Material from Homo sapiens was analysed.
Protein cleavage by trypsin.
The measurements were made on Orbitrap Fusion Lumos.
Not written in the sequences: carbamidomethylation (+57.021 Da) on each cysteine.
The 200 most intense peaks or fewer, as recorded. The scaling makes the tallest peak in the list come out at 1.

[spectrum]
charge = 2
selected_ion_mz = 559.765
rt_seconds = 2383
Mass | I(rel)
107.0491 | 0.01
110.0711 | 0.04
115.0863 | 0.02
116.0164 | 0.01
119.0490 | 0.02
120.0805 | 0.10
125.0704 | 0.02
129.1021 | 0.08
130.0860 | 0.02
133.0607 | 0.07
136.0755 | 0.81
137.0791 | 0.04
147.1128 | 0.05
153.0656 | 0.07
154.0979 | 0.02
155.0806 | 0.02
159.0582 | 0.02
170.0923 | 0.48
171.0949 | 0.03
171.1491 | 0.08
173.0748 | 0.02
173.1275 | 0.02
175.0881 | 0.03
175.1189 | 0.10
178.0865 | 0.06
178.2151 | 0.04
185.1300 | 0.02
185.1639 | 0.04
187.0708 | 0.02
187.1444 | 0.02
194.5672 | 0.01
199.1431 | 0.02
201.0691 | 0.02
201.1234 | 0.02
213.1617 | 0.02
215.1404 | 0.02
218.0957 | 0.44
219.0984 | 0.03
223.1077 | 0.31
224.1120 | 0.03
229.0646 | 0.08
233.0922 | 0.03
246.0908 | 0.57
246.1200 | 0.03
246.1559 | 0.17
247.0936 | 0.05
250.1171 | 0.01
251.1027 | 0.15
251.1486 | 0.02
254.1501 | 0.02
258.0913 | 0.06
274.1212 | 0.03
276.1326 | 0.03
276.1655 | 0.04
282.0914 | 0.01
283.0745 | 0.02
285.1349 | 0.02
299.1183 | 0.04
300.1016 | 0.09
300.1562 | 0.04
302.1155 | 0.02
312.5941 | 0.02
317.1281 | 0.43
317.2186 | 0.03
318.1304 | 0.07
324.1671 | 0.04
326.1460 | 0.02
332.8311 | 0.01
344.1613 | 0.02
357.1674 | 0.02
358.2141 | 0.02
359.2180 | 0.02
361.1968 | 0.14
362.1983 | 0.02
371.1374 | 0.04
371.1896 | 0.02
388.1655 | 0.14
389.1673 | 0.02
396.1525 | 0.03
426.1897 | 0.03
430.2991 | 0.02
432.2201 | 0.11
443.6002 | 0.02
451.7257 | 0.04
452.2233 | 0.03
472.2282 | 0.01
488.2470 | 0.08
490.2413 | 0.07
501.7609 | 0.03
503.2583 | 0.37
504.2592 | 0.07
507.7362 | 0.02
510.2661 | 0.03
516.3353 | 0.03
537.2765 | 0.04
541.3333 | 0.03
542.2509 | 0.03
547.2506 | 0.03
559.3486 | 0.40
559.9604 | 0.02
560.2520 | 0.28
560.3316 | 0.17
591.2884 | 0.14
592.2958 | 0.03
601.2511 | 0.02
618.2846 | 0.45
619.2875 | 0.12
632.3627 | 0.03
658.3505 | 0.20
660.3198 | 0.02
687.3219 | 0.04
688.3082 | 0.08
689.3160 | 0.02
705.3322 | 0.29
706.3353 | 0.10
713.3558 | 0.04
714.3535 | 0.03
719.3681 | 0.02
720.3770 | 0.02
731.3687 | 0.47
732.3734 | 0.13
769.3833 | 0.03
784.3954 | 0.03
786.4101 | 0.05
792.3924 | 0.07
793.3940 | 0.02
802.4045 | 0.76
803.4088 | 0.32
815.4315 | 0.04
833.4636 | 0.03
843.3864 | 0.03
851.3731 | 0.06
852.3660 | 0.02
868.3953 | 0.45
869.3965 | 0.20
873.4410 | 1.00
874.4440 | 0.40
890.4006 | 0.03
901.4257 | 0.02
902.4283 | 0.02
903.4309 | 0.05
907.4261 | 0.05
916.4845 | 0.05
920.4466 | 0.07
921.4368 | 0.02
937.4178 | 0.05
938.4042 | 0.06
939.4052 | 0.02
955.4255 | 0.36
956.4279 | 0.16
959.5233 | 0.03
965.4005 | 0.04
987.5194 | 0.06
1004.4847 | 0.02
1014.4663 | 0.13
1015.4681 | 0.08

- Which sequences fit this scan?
  1) NMAALDAADRA | near certain

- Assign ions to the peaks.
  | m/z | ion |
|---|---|
| 873.4410 | y(9) |
| 802.4045 | y(8) |
| 246.0908 | b(2) |
| 731.3687 | y(7) |
| 618.2846 | y(6) |
| 218.0957 | a(2) |
| 317.1281 | b(3) |
| 874.4440 | y(9) M+1 |
| 503.2583 | y(5) |
| 803.4088 | y(8) M+1 |
| 246.1559 | y(2) |
| 388.1655 | b(4) |
| 732.3734 | y(7) M+1 |
| 619.2875 | y(6) M+1 |
| 432.2201 | y(4) |
| 300.1016 | b(3)-17 |
| 229.0646 | b(2)-17 |
| 504.2592 | y(5) M+1 |
| 318.1304 | b(3) M+1 |
| 247.0936 | b(2) M+1 |
| 371.1374 | b(4)-17 |
| 713.3558 | y(7)-18 |
| 299.1183 | b(3)-18 |
| 300.1562 | int ALD |
| 274.1212 | int MAA |
| 219.0984 | a(2) M+1 |
| 784.3954 | y(8)-18 |
| 714.3535 | y(7)-18 M+1 |
| 1004.4847 | y(10) |
| 187.0708 | int DA |
| 371.1896 | int AALD |
| 185.1300 | int AL |
| 389.1673 | b(4) M+1 |

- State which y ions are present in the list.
  y2, y4, y5, y6, y7, y8, y9 and y10.

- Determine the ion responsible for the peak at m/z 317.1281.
  The m/z 317.1281 peak is b(3), meaning the first 3 residues (NMA), charge 1+.

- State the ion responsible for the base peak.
  At m/z 873.4410 the ion is y(9), which denotes the last 9 residues (AALDAADRA), charge 1+.